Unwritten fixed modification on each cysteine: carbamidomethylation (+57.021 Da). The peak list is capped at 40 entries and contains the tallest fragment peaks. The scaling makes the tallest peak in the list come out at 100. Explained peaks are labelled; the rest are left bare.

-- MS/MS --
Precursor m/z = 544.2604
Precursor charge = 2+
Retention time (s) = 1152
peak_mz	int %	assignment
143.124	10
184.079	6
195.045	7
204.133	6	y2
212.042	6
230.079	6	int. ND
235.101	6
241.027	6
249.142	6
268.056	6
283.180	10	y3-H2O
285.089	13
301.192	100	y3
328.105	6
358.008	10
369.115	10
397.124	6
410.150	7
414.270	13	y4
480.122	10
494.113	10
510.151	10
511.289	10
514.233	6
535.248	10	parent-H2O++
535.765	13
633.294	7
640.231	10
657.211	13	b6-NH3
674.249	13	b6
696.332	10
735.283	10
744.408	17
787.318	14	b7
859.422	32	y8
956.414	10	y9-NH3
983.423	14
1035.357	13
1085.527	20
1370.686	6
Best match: NNDSNELPGK [0.90]
Chemical formula: C43H70N14O19; Backbone bonds with an ion: 4 of 9; Observed mass: 1086.506 Da

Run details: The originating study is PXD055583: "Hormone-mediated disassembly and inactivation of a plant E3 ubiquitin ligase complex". organism=Arabidopsis thaliana. Proteins were proteolysed with trypsin. Which instrument? TripleTOF 5600.